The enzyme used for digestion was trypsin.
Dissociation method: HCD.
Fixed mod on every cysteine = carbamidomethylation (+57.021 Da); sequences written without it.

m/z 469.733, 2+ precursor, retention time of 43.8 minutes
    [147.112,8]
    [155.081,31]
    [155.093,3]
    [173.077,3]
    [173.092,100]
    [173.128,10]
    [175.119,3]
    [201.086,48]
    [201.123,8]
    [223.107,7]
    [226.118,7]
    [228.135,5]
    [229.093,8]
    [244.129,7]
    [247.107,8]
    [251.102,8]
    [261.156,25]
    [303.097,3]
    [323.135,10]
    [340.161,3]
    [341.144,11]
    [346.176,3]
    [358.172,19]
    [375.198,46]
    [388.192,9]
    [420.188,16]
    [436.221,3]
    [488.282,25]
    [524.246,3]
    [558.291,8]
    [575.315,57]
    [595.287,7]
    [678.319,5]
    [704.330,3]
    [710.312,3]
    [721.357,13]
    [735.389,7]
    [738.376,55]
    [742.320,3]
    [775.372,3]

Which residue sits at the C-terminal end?
It is lysine (K).

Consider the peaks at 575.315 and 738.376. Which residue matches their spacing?
The residue matching the gap of 163.061 is tyrosine (Y), residue mass 163.063.

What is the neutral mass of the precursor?
It comes to 937.451 Da, via (m/z − 1.00728) × 2.

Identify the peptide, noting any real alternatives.
AEYSINNK
P(correct): 99%

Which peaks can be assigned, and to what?
mz,ion
147.112,y1+
173.092,a2+
173.128,SI-CO internal
201.086,b2+
201.123,SI internal
223.107,YS-CO internal
228.135,IN internal
229.093,NN internal
244.129,y2-NH3+
251.102,YS internal
261.156,y2+
358.172,y3-NH3+
375.198,y3+
488.282,y4+
558.291,y5-NH3+
575.315,y5+
721.357,y6-NH3+
738.376,y6+